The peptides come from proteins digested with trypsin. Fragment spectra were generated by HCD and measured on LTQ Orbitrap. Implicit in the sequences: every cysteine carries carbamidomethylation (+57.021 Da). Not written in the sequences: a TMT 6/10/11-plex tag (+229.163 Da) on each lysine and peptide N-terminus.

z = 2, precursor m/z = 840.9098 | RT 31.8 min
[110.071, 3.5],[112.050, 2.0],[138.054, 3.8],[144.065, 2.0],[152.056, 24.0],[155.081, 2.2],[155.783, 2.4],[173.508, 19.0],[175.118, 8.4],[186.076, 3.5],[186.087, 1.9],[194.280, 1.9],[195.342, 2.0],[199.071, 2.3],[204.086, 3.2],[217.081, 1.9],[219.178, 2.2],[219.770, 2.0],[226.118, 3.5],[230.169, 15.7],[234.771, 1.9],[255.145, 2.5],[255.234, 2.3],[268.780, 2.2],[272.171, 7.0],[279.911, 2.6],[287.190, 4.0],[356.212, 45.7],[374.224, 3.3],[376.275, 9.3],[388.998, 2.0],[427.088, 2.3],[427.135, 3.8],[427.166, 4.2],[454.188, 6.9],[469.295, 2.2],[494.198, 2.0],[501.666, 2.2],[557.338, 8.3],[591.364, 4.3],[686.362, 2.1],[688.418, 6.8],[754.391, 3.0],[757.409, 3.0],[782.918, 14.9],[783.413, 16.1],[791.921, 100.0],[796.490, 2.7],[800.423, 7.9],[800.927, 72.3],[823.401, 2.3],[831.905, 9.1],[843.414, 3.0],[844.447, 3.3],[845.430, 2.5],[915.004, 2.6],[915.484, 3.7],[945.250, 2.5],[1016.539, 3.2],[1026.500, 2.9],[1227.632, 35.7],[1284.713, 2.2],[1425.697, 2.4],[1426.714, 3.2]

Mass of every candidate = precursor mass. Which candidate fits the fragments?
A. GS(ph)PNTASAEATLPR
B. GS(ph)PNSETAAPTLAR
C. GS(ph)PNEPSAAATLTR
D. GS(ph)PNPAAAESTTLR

A fits best. Ion types: b and y; matched: 10 for A, 6 for B, 5 for C and 5 for D.

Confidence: high, 99%
Marked peaks: 791.921 = precursor-H3PO4++, 356.212 = b2-H3PO4+, 1227.632 = y12+, 230.169 = tag ion, 831.905 = precursor-H2O++, 175.118 = y1+, 557.338 = y5+, 272.171 = y2+, 454.188 = b2+, 287.190 = b1+, 915.484 = y9+, 844.447 = y8+, 1016.539 = y10+, 757.409 = y7+, 1026.500 = b9-H3PO4+, 255.145 = y2-NH3+